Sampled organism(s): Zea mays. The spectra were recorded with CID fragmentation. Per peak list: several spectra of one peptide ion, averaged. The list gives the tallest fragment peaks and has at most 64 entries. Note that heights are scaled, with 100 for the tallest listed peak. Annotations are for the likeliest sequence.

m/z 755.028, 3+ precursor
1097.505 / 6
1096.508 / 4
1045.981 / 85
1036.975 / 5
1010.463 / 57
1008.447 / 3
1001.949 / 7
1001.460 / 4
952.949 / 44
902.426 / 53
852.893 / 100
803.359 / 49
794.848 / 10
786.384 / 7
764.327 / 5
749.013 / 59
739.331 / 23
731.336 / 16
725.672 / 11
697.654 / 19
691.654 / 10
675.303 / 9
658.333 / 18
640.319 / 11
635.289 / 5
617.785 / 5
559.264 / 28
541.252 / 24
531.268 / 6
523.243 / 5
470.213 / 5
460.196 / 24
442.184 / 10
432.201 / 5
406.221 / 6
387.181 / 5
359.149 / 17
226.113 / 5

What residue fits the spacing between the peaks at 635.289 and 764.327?
Here the gap is 129.038, a match for glutamate (E) with its residue mass of 129.043.

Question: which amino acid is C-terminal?
Lysine (K).

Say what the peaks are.
mz,ion
406.221,y4
635.289,y6 +ND
764.327,y7 +E
617.785,y11 2+
675.303,y12 2+ +D
739.331,y13 2+ +Q
803.359,y14 2+ +Q
852.893,y15 2+ +V
902.426,y16 2+ +V
952.949,y17 2+ +T
1010.463,y18 2+ +D
1045.981,y19 2+ +A
697.654,y19 3+
1096.508,y20 2+ +T
731.336,y20 3+
359.149,b4
460.196,b5 +T
559.264,b6 +V
658.333,b7 +V
786.384,b8 +Q
1008.447,b19 2+
794.848,y14-NH3 2+
1001.460,y18-H2O 2+
1001.949,y18-NH3 2+
1036.975,y19-H2O 2+
226.113,b3-H2O
442.184,b5-H2O
541.252,b6-H2O
640.319,b7-H2O
432.201,a5
531.268,a6
749.013,precursor-H2O 3+
387.181,int. ADTV

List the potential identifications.
ATADTVVQQDNIDKENDSATK (confident)